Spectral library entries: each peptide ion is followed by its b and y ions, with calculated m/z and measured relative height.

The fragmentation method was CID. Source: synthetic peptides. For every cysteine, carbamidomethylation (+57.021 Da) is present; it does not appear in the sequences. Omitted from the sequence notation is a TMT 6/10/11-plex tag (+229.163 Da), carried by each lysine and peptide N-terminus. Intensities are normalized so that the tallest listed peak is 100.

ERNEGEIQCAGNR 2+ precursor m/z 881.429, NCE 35
346.1833; 2% y3 | 353.1585; 1% y6^2 | 359.2128; 9% b1 | 409.7005; 1% y7^2 | 417.2205; 7% y4 |
472.7354; 7% b6^2 | 502.7325; 6% y9^2 | 515.3139; 15% b2 | 529.2774; 4% b7^2 | 577.2511; 11% y5 |
629.3568; 27% b3 | 673.3220; 18% b9^2 | 702.3259; 98% y12^2 | 705.3097; 12% y6 | 708.8406; 13% b10^2 |
737.3513; 14% b11^2 | 758.3994; 73% b4 | 794.3728; 80% b12^2 | 815.4209; 34% b5 | 818.3937; 91% y7 |
944.4635; 55% b6 | 947.4363; 7% y8 | 1004.4578; 100% y9 | 1057.5476; 12% b7 | 1133.5004; 14% y10 |
1185.6061; 12% b8 | 1247.5433; 28% y11 | 1345.6368; 5% b9 | 1403.6444; 4% y12 | 1416.6740; 6% b10 |
1473.6953; 6% b11 | 1587.7383; 22% b12

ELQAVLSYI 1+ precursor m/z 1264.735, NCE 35
359.2128; 2% b1 | 472.2969; 9% b2 | 600.3555; 33% b3 | 671.3926; 57% b4 | 770.4610; 94% b5 |
883.5450; 100% b6 | 970.5771; 71% b7 | 1133.6404; 17% b8

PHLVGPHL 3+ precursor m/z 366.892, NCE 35
132.1019; 5% y1 | 232.6446; 56% b2^2 | 261.6554; 2% y5^2 | 269.1608; 9% y2 | 289.1866; 76% b3^2 |
318.1974; 26% y6^2 | 338.7208; 20% b4^2 | 415.7579; 20% b6^2 | 423.2350; 57% y4 | 464.2819; 100% b2 |
484.2874; 58% b7^2 | 522.3035; 66% y5 | 577.3660; 4% b3 | 635.3875; 12% y6 | 676.4344; 2% b4 |
733.4558; 5% b5

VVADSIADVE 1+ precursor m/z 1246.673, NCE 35
428.3070; 18% b2 | 499.3441; 14% b3 | 614.3711; 97% b4 | 701.4031; 44% b5 | 814.4872; 37% b6 |
885.5243; 29% b7 | 1000.5513; 100% b8 | 1099.6196; 26% b9

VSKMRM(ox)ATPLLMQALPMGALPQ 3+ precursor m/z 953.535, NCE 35
357.2133; 4% y3 | 713.3651; 12% y7 | 826.4492; 4% y8 | 852.0093; 8% b11^2 | 917.5295; 4% b12^2 |
981.5588; 6% b13^2 | 1017.0773; 16% b14^2 | 1073.6194; 71% b15^2 | 1187.6660; 10% b17^2 | 1216.1768; 4% b18^2 |
1251.6953; 45% b19^2 | 1308.2373; 100% b20^2

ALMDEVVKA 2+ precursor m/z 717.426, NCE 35
301.2073; 15% b1 | 387.7498; 1% y5^2 | 414.2914; 18% b2 | 447.3128; 23% y2 | 545.3318; 15% b3 |
546.3813; 24% y3 | 645.4497; 19% y4 | 660.3588; 62% b4 | 672.9017; 100% b8^2 | 774.4922; 47% y5 |
789.4014; 19% b5 | 888.4698; 22% b6 | 889.5192; 28% y6 | 987.5382; 18% b7 | 1020.5597; 19% y7 |
1133.6438; 14% y8

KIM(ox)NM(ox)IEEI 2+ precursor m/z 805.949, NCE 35
554.8166; 8% b5^2 | 587.4281; 8% b1 | 611.3586; 33% b6^2 | 675.8799; 75% b7^2 | 740.4012; 100% b8^2 |
764.3495; 25% y6

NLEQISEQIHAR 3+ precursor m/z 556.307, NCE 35
175.1190; 5% y1 | 192.1111; 2% y3^2 | 246.1561; 17% y2 | 248.6532; 5% y4^2 | 312.6824; 4% y5^2 |
344.2131; 5% b1 | 377.2037; 4% y6^2 | 383.2150; 47% y3 | 420.7198; 31% y7^2 | 457.2972; 42% b2 |
477.2618; 18% y8^2 | 496.2990; 37% y4 | 541.2911; 12% y9^2 | 586.3398; 50% b3 | 605.8124; 2% y10^2 |
624.3576; 42% y5 | 662.3544; 2% y11^2 | 711.3829; 34% b10^2 | 714.3984; 100% b4 | 746.9015; 22% b11^2 |
753.4002; 30% y6 | 827.4824; 38% b5 | 840.4323; 70% y7 | 914.5145; 11% b6 | 953.5163; 13% y8 |
1043.5570; 5% b7 | 1171.6156; 6% b8 | 1284.6997; 5% b9

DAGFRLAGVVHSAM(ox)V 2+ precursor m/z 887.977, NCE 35
336.1588; 1% y3 | 345.1971; 19% b1 | 416.2343; 6% b2 | 423.1908; 1% y4 | 443.7262; 1% y9^2 |
473.2557; 3% b3 | 500.2682; 6% y10^2 | 558.8218; 10% b9^2 | 560.2497; 16% y5 | 578.3188; 6% y11^2 |
608.3560; 4% b10^2 | 620.3242; 6% b4 | 651.8530; 3% y12^2 | 659.3181; 16% y6 | 676.8854; 55% b11^2 |
680.3637; 13% y13^2 | 715.8823; 16% y14^2 | 720.4015; 36% b12^2 | 755.9200; 58% b13^2 | 758.3865; 15% y7 |
776.4252; 10% b5 | 815.4080; 15% y8 | 829.4377; 100% b14^2 | 960.5464; 10% b7 | 999.5292; 6% y10 |
1017.5679; 4% b8 | 1116.6364; 22% b9 | 1155.6302; 1% y11 | 1215.7047; 30% b10 | 1302.6987; 3% y12 |
1352.7637; 4% b11 | 1359.7202; 3% y13 | 1430.7573; 12% y14 | 1439.7957; 1% b12

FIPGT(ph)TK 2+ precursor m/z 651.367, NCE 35
358.1831; 1% y4^2 | 376.2757; 17% y1 | 377.2386; 34% b1 | 406.7095; 1% y5^2 | 477.3234; 53% y2 |
490.3227; 100% b2 | 587.3754; 9% b3 | 644.3969; 2% b4 | 658.3374; 1% y3 | 715.3589; 22% y4 |
812.4117; 50% y5 | 925.4957; 7% y6 | 926.4586; 4% b6

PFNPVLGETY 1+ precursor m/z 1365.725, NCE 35
474.2914; 22% b2 | 588.3343; 100% b3 | 685.3871; 35% b4 | 778.3981; 37% y7 | 784.4555; 91% b5 |
897.5396; 91% b6 | 954.5610; 30% b7 | 1039.5095; 30% y9 | 1083.6036; 54% b8 | 1184.6512; 46% b9

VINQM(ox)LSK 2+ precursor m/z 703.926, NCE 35
329.2386; 78% b1 | 362.2173; 3% y4^2 | 376.2757; 96% y1 | 442.3227; 100% b2 | 463.3078; 56% y2 |
483.2680; 4% y6^2 | 539.8101; 8% y7^2 | 556.3656; 57% b3 | 576.3918; 50% y3 | 684.4242; 40% b4 |
723.4272; 15% y4 | 831.4596; 47% b5 | 851.4858; 12% y5 | 944.5436; 26% b6 | 965.5287; 75% y6 |
1031.5757; 25% b7 | 1078.6128; 100% y7

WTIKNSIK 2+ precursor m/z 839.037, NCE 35
345.7210; 4% y4^2 | 376.2757; 100% y1 | 416.2495; 38% b1 | 489.3598; 29% y2 | 494.3232; 11% b4^2 |
517.2972; 31% b2 | 524.3500; 25% y5^2 | 551.3447; 18% b5^2 | 576.3918; 22% y3 | 580.8920; 34% y6^2 |
594.8607; 25% b6^2 | 630.3813; 25% b3 | 631.4158; 40% y7^2 | 651.4027; 38% b7^2 | 690.4348; 57% y4 |
987.6392; 55% b4 | 1047.6926; 50% y5 | 1101.6821; 28% b5 | 1160.7767; 28% y6 | 1188.7141; 32% b6 |
1261.8243; 66% y7 | 1301.7982; 84% b7

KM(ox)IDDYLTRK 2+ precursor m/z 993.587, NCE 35
376.2757; 14% y1 | 532.3768; 4% y2 | 587.4281; 13% b1 | 633.4245; 5% y3 | 700.3763; 3% y9^2 |
734.4635; 1% b2 | 746.5086; 9% y4 | 805.9525; 11% b9^2 | 847.5475; 3% b3 | 909.5719; 100% y5 |
1024.5989; 82% y6 | 1077.6014; 42% b5 | 1139.6259; 4% y7 | 1240.6648; 1% b6 | 1252.7098; 4% y8 |
1353.7489; 1% b7 | 1399.7452; 2% y9 | 1610.8976; 3% b9